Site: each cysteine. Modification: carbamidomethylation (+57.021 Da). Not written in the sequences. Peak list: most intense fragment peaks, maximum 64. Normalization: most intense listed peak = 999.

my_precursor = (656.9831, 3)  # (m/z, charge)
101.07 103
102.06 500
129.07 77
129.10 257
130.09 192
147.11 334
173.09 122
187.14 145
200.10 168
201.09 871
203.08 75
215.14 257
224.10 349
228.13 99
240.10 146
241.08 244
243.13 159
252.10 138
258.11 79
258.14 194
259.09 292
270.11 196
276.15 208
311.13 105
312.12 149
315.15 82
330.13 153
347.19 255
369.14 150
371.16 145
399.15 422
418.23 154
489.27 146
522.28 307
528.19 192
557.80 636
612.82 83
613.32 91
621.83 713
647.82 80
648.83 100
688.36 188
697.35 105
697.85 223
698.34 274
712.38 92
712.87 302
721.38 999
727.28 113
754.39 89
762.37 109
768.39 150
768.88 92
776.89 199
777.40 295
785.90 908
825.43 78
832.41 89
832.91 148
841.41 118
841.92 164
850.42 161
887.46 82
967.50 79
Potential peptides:
1) [Gln->pyro-Glu]-QSAEEQAQARAQAQAAAEK: secure, 99%
Modifications: cyclisation to pyroglutamate on the N-terminus | Chemical formula: C79H129N27O32 | Monoisotopic mass: 1967.9297 Da | Bond coverage: 13 of 18 | Precursor neutral mass: 1967.927 Da
What each peak is: 721.38 (y14++), 785.90 (y15++), 201.09 (internal AE), 621.83 (y12++), 557.80 (y11++), 102.06 (imm. E), 399.15 (b4+), 147.11 (y1+), 522.28 (y10++), 712.87 (y14-NH3++), 777.40 (y15-H2O++ 13C), 259.09 (internal EE), 129.10 (y1-H2O+), 347.19 (y3+), 241.08 (internal EE-H2O), 276.15 (y2+), 776.89 (y15-H2O++), 270.11 (b3+), 258.14 (y2-H2O+), 130.09 (y1-NH3+), 528.19 (b5+), 688.36 (y7+), 200.10 (internal QA), 841.92 (y16-H2O++ 13C), 850.42 (y16++), 418.23 (y4+), 330.13 (internal AEE), 312.12 (internal AEE-H2O), 489.27 (y5+), 240.10 (internal EQ-H2O), 371.16 (a4+), 252.10 (b3-H2O+), 173.09 (internal AE-CO), 841.41 (y16-H2O++), 727.28 (b7+), 101.07 (imm. Q), 648.83 (y13-NH3++), 712.38 (y14-H2O++), 613.32 (y12-NH3++), 612.82 (y12-H2O++), 887.46 (y9+), 258.11 (internal EQ)

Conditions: Sample source (organism): Homo sapiens. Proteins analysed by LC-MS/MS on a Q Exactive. Proteins were cut into peptides with trypsin. Peptides were fragmented with HCD.